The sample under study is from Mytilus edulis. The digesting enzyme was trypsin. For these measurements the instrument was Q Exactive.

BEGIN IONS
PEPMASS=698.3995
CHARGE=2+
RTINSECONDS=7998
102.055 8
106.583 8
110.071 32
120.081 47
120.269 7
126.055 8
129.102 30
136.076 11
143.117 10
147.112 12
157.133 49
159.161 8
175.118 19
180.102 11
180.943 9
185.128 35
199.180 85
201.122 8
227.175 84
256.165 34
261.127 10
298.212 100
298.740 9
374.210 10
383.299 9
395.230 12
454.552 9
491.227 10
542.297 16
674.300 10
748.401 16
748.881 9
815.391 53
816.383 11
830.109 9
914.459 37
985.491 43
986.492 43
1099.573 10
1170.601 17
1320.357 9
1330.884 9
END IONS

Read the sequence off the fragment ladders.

Precursor record: m/z 698.3995 | charge 2+ | neutral mass 1394.784 Da.

y series, reading in from the C-terminus, initial value water plus a proton (19.018):
y1 147.112: +128.094 = K
y3 395.230: +248.118 = a gap consistent with F + T
y4 542.297: +147.067 = F
y ion 815.391: +273.094 = a gap consistent with S + W
y ion 914.459: +99.068 = V
y ion 985.491: +71.032 = A
Going from the last y ion to the whole peptide (MH+): 410.30 = unidentified residues

Beginning at a proton (1.007), read the b ions from the N-terminus:
b2 227.175: +226.168 = possibly L/I + L/I
b3 298.212: +71.037 = A

Between the cleavages of b 298.212 and y 985.491, by the precursor mass: 113.10 = L/I

Combined: (226.168 Da)ALAV(273.094 Da)F(248.118 Da)K. These steps give only the mass of each gap. Any L could be I.

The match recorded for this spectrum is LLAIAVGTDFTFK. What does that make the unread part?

- LL: calculated 226.168, observed 226.168
- GTD: calculated 273.096, observed 273.094
- TF: calculated 248.116, observed 248.118
Peptide mass: 1394.781 Da (calculated).

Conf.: near certain
Peak labels:
b3 298.212
a2 199.180
b2 227.175
y7 815.391
internal LA-CO 157.133
Imm-F 120.081
y9 M+1 986.492
y9 985.491
y8 914.459
internal LA 185.128
internal AIA 256.165
y1-H2O 129.102
y4 542.297
y1 147.112
y3 395.230